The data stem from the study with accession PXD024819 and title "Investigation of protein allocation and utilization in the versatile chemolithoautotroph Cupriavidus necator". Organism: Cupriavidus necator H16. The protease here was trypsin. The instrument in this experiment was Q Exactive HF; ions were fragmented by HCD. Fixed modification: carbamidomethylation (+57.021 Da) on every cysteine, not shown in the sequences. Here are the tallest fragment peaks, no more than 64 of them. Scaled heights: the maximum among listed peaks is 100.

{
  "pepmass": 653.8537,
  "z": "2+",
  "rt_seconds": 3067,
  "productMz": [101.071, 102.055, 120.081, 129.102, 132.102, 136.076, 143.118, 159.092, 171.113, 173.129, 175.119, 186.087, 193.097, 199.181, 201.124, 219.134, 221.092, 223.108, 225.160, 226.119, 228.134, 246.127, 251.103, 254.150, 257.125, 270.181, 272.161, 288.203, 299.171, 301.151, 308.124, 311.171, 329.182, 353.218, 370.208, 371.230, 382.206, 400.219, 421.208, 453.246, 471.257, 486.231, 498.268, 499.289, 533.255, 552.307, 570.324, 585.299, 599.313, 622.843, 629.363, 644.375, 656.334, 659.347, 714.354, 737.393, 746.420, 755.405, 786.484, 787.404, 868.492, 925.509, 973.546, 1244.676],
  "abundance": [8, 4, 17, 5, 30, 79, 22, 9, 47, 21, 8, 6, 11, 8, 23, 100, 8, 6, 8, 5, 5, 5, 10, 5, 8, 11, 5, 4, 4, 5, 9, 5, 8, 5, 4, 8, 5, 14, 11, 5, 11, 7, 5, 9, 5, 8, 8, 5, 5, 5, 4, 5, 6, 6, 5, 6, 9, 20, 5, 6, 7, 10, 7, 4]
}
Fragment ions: immonium Q = 101.071 | y1+ = 132.102 | immonium Y = 136.076 | a2+ = 143.118 | b2+ = 171.113 | int GQ = 186.087 | int GY-CO = 193.097 | y2-H2O+ = 201.124 | y2+ = 219.134 | int GY = 221.092 | int YS-CO = 223.108 | int YS = 251.103 | int AVT-H2O = 254.150 | int AGQ = 257.125 | b3+ = 270.181 | int AVT = 272.161 | int GQI = 299.171 | int TGAA = 301.151 | int GYS = 308.124 | int AVTG = 329.182 | b4-H2O+ = 353.218 | int AGQI = 370.208 | b4+ = 371.230 | y4-H2O+ = 421.208 | b6+ = 499.289 | y5+ = 552.307 | b7+ = 570.324 | b9+ = 755.405 | b10+ = 868.492 | b11+ = 925.509
Rank 1: VAVTGAAGQIGYSL (0.99)
Elemental formula: C58H95N15O19 | Precursor error: -0.0 ppm | Matched intensity: 68% | Bonds covered: 10 of 13 | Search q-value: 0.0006 | Species: Cupriavidus necator